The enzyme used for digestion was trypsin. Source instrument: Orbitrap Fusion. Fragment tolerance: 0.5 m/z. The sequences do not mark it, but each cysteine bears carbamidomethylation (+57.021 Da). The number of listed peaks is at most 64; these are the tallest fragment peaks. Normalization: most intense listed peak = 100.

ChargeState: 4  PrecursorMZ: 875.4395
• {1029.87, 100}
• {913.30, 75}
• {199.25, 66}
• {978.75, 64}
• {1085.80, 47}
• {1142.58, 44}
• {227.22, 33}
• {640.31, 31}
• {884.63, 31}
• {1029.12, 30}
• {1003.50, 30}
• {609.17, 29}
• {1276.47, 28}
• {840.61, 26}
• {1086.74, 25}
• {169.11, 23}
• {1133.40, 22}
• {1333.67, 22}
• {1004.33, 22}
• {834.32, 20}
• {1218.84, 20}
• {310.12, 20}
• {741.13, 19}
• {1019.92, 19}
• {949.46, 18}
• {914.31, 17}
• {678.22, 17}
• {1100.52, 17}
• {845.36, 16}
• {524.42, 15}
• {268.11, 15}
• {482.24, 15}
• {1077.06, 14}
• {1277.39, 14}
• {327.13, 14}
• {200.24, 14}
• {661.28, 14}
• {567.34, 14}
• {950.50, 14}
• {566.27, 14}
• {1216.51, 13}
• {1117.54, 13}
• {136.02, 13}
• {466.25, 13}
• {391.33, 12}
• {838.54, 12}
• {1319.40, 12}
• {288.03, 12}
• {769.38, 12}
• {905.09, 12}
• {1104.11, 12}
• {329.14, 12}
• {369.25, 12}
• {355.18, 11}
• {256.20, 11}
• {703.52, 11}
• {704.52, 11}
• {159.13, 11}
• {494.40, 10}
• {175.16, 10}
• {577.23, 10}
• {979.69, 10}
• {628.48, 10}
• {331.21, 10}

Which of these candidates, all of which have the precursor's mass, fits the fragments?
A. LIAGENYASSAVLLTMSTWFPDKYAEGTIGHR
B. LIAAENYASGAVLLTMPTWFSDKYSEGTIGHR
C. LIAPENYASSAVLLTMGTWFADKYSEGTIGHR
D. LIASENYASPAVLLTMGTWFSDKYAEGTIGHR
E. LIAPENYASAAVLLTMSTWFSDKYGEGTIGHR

D - LIASENYASPAVLLTMGTWFSDKYAEGTIGHR.

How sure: 0.99
Ion assignments:
- y1, 175.16
- y3, 369.25
- y4, 482.24
- y6, 640.31
- y7, 769.38
- y9, 1003.50
- y12, 1333.67
- y15^2, 884.63
- y16^2, 913.30
- y17^2, 978.75
- y18^2, 1029.12
- y19^2, 1085.80
- y24^2, 1319.40
- b2, 227.22
- b6, 628.48
- b9, 949.46
- b11, 1117.54
- b12, 1216.51
- b11-NH3, 1100.52
- a2, 199.25
- y5-NH3 or y10^2, 566.27
- immonium Y, 136.02
- immonium W, 159.13
- b9 M+1, 950.50
- y9 M+1, 1004.33